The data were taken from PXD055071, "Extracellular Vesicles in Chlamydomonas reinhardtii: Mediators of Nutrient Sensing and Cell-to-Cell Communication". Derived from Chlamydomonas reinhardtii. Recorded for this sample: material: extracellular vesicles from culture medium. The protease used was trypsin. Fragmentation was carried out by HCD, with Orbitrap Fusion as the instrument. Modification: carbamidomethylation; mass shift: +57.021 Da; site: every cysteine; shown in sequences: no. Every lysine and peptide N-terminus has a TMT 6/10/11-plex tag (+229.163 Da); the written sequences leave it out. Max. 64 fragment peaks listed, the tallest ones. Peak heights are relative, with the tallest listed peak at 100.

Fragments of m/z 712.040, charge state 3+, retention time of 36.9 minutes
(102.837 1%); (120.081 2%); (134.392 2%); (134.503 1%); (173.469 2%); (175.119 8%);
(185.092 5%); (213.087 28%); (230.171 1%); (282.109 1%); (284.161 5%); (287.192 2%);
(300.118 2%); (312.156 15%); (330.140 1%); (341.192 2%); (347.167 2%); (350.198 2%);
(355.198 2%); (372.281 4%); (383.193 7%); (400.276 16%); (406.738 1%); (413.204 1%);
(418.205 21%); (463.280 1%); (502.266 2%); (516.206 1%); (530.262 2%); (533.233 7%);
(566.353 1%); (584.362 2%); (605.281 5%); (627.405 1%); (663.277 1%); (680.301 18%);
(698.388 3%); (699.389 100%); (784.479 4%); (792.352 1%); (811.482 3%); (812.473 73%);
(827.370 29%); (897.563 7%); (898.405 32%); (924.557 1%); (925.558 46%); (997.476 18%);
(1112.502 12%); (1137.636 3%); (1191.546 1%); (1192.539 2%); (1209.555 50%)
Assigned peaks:
m/z 175.12: y1
m/z 347.17: y3
m/z 418.21: y4
m/z 533.23: y5
m/z 680.30: y6
m/z 827.37: y7
m/z 898.41: y8
m/z 997.48: y9
m/z 1112.50: y10
m/z 1209.56: y11
m/z 605.28: y11^2+
m/z 287.19: b1
m/z 400.28: b2
m/z 584.36: b4
m/z 699.39: b5
m/z 812.47: b6
m/z 925.56: b7
m/z 1137.64: b9
m/z 330.14: y3-NH3
m/z 516.21: y5-NH3
m/z 663.28: y6-NH3
m/z 1191.55: y11-H2O
m/z 1192.54: y11-NH3
m/z 566.35: b4-H2O
m/z 372.28: a2
m/z 784.48: a6
m/z 897.56: a7
m/z 185.09: internal PS
m/z 213.09: internal PD
m/z 282.11: internal PSD-H2O
m/z 300.12: internal PSD
m/z 312.16: internal PDV
m/z 383.19: internal PDVA
m/z 413.20: internal LPSD
m/z 530.26: internal PDVAF
m/z 120.08: Imm-F
m/z 230.17: tag ion
Sequences that fit:
#1 GLPSDLLPDVAFFDAGDR 0.99
Modified residues: only the fixed ones; Monoisotopic mass: 2133.0945 Da; Explained intensity: 95%; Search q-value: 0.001; Measured neutral mass: 2133.098 Da; Residues whose order the peaks leave open: P3-S4, G16-D17